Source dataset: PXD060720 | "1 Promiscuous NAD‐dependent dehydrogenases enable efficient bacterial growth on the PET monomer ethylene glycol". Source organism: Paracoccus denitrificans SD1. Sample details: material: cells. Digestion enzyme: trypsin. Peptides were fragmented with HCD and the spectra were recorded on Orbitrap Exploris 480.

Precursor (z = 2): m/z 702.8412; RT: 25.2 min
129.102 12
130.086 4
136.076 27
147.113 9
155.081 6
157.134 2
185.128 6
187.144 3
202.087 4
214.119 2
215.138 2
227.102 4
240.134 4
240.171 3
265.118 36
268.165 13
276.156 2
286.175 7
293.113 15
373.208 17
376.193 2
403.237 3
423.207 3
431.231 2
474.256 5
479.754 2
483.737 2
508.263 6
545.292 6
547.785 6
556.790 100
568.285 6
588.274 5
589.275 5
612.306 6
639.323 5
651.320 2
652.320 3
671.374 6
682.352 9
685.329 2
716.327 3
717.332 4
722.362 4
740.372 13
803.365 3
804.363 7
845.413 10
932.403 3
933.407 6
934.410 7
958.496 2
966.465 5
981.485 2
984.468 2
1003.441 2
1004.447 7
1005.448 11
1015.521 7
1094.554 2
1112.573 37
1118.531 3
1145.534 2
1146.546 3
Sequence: YEPGLYHATPEK
Estimated confidence: 0.99
Formula: C65H93N15O20
Precursor mass error: -3.0 ppm
Share of listed intensity explained: 71%
Bond coverage: 10 of 11
Organism: Paracoccus denitrificans
Order not shown by the fragments: Y1-E2
Labelled peaks:
y1-H2O+ 129.10
y1-NH3+ 130.09
Y immonium 136.08
y1+ 147.11
int(PG) 155.08
int(EP) 227.10
a2+ 265.12
int(PGL) 268.17
y2+ 276.16
b2+ 293.11
y3+ 373.21
y7++ 423.21
int(PGLY) 431.23
y4+ 474.26
y8++ 479.75
y9++ 508.26
y5+ 545.29
y10-H2O++ 547.79
y10++ 556.79
int(PGLYH) 568.29
y11-H2O++ 612.31
int(PGLYHA) 639.32
y6+ 682.35
y7+ 845.41
y8+ 958.50
y9+ 1015.52
y10-H2O+ 1094.55
y10+ 1112.57